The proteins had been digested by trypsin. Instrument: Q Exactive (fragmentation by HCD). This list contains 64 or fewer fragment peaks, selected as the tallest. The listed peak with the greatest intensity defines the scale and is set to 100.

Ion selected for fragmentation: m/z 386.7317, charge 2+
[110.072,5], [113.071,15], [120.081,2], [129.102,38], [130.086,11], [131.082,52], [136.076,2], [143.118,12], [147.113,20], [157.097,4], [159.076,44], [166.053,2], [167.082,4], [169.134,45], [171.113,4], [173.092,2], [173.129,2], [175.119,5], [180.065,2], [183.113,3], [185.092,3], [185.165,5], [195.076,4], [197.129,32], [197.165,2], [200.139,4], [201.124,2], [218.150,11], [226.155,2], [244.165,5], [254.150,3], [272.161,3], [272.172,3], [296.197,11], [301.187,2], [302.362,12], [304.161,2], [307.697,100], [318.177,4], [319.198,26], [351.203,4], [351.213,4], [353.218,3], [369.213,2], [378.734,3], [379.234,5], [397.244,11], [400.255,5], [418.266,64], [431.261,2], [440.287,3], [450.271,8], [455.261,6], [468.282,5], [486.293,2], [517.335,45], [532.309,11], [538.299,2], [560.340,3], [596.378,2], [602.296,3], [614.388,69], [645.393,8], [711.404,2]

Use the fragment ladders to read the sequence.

A precursor at m/z 386.7317 with charge 2+ means a neutral mass of 771.449 Da.

y ions, from the C-terminus, starting at water plus a proton (19.018):
y1 147.113: +128.095 = K
y2 218.150: +71.037 = A
y3 319.198: +101.048 = T
y4 418.266: +99.068 = V
y5 517.335: +99.069 = V
y6 614.388: +97.053 = P
From the final y ion to the whole peptide (MH+): 158.07 = a gap that may be A + S, or G + T (this step gives no order)

What the steps support is <158.07>PVVTAK; they leave the rest open.

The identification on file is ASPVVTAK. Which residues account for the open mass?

158.07 Da is AS, whose residues add up to 158.069.
The whole peptide comes to 771.449 Da, against 771.449 measured.

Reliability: near certain, 99%
Matched peaks:
y1-H2O	129.102
y1-NH3	130.086
a2	131.082
y1	147.113
int(SP-CO)	157.097
b2	159.076
int(SP-H2O)	167.082
int(PV-CO)	169.134
int(TA)	173.092
int(SP)	185.092
int(PV)	197.129
y2-H2O	200.139
y2-NH3	201.124
y2	218.150
int(VTA-H2O)	254.150
int(VTA)	272.161
int(PVV)	296.197
y3-H2O	301.187
y6²⁺	307.697
y3	319.198
y7²⁺	351.213
int(PVVT)	397.244
y4-H2O	400.255
y4	418.266
int(PVVTA)	468.282
y5	517.335
y6-H2O	596.378
y6	614.388